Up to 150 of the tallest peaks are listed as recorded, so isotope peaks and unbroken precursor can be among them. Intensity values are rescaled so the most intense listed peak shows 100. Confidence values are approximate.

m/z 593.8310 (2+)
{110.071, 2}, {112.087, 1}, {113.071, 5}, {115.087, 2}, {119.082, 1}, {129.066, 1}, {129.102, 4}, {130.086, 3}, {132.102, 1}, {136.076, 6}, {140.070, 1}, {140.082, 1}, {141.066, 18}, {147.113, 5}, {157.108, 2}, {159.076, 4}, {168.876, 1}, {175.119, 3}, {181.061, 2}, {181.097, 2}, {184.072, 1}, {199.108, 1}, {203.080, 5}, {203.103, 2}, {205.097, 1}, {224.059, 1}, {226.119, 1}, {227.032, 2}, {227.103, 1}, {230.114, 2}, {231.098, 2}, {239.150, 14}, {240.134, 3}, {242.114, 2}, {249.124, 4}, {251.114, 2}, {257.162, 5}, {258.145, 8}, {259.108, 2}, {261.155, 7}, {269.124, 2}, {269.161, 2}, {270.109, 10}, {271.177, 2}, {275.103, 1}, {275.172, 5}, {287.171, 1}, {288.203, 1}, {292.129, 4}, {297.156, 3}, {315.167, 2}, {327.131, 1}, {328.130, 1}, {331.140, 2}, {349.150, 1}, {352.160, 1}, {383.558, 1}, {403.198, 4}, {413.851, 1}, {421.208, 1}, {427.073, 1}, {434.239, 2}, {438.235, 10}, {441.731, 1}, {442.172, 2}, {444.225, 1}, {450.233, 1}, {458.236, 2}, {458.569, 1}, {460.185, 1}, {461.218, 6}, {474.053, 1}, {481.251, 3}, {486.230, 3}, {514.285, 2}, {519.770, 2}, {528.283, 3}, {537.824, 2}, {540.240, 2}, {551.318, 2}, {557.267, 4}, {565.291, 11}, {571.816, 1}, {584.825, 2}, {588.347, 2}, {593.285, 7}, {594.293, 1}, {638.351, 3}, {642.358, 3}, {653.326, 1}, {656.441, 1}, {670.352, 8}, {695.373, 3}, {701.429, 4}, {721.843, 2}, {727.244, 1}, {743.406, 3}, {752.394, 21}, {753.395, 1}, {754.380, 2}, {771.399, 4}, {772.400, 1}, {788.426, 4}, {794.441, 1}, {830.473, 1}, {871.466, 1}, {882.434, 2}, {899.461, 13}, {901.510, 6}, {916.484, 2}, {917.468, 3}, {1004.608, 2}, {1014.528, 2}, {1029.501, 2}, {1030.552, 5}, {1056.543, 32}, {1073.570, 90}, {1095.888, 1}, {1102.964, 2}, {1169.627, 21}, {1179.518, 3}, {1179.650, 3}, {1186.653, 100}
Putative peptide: REAEALTQRL
Match confidence: good
Modifications: none
Chemical formula: C49H87N17O17
Calculated mass: 1185.6466 Da
Precursor mass error: +0.7 ppm
Intensity explained: 30%
Cleavages seen: 9 of 9
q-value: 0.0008
Source protein: Myosin-14 (MYH14, Q7Z406)
Protein positions: 1416-1425
Protein's organism: Homo sapiens
Neutral mass: 1185.647 Da
Marked peaks: 132.102 is y(1), 288.203 is y(2), 701.429 is y(6), 830.473 is y(7), 901.510 is y(8), 1030.552 is y(9), 486.230 is b(4), 557.267 is b(5), 670.352 is b(6), 771.399 is b(7), 899.461 is b(8), 450.233 is b(8)++, 528.283 is b(9)++, 271.177 is y(2)-NH3, 269.124 is b(2)-NH3, 540.240 is b(5)-NH3, 653.326 is b(6)-NH3, 754.380 is b(7)-NH3, 882.434 is b(8)-NH3, 519.770 is b(9)-NH3++, 458.236 is a(4), 642.358 is a(6), 743.406 is a(7), 871.466 is a(8), 584.825 is prec-H2O++, 1186.653 is prec, 112.087 is R-NH3 immonium, 772.400 is b(7) 13C

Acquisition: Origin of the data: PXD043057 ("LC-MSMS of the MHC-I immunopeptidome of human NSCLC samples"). The sample is from Homo sapiens. Conditions of this sample: material: lung tumor tissue; clinical group: non-small cell lung carcinoma; extract: MHC class I immunoprecipitation (W6/32), eluted peptides. Digestion: none; peptides measured without protease treatment. The data come from orbitrap.